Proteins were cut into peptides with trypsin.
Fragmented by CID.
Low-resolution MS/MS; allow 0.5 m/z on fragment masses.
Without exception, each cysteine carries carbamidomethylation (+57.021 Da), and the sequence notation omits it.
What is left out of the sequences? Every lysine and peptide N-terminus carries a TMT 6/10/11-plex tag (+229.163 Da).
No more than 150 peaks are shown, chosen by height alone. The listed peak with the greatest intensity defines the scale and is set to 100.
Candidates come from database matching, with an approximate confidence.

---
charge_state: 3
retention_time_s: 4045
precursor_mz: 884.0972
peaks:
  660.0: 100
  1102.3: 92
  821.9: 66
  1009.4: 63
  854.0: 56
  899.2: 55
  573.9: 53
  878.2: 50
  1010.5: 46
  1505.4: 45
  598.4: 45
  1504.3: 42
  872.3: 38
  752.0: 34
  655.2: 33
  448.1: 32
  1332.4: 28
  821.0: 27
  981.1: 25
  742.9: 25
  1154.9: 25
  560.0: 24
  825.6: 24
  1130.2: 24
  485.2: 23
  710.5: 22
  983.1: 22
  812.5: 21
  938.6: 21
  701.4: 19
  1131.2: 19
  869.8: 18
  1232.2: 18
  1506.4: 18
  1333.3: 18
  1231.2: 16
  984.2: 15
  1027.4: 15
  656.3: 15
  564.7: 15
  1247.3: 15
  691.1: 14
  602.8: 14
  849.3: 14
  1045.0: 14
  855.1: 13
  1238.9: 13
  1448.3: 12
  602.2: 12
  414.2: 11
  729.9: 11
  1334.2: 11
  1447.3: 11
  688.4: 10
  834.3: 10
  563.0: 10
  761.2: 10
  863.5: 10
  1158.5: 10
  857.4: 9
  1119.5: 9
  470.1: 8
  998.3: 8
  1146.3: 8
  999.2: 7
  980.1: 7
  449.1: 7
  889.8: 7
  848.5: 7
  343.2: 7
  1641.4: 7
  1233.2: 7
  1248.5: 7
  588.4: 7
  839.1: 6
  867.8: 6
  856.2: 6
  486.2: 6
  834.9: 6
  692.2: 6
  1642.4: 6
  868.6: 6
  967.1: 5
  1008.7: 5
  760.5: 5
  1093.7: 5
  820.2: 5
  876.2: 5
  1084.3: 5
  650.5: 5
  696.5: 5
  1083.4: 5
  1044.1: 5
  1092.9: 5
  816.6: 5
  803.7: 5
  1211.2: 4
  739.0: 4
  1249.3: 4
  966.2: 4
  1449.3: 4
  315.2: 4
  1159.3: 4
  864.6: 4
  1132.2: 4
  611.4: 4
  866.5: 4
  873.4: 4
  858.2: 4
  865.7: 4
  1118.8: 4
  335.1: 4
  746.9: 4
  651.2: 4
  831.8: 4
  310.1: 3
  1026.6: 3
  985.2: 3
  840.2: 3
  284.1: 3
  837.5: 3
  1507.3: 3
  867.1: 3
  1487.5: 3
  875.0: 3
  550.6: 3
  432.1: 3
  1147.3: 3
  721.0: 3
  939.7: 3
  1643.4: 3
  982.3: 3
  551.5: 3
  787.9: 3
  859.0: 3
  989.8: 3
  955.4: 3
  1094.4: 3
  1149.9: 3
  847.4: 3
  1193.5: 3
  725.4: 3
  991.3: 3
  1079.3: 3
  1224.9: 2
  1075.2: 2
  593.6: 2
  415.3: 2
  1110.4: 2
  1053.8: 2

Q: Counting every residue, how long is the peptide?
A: Number of residues: 22.

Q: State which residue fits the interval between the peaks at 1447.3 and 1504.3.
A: Delta = 57.0; match: glycine (G) (residue mass 57.0).

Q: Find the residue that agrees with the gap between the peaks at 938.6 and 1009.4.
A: The two peaks differ by 70.8; this matches alanine (A), residue mass 71.0.

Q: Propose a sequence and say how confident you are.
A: LAALGPEGAHGDTTFEYQDLCR (99%)

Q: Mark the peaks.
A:
  335.1 y2 +CR
  448.1 y3 +L
  563.0 y4 +D
  691.1 y5 +Q
  854.0 y6 +Y
  983.1 y7 +E
  1130.2 y8 +F
  1231.2 y9 +T
  1332.4 y10 +T
  1447.3 y11 +D
  1504.3 y12 +G
  1641.4 y13 +H
  821.0 y13++
  998.3 y17++
  1027.4 y18++ +G
  1083.4 y19++ +L
  1118.8 y20++ +A
  1154.9 y21++ +A
  343.2 b1 +L
  414.2 b2 +A
  485.2 b3 +A
  598.4 b4 +L
  655.2 b5 +G
  938.6 b8 +PEG
  1009.4 b9 +A
  573.9 b10++ +H
  602.8 b11++ +G
  660.0 b12++ +D
  710.5 b13++ +T
  761.2 b14++ +T
  834.3 b15++ +F
  899.2 b16++ +E
  1102.3 b19++ +YQD
  1158.5 b20++ +L
  1238.9 b21++ +C
  701.4 b13-H2O++
  878.2 precursor-H2O+++
  415.3 b2 M+1
  449.1 y3 M+1
  486.2 b3 M+1
  656.3 b5 M+1
  692.2 y5 M+1
  855.1 y6 M+1
  939.7 b8 M+1
  984.2 y7 M+1
  1010.5 b9 M+1
  1131.2 y8 M+1
  1333.3 y10 M+1
  1505.4 y12 M+1
  1642.4 y13 M+1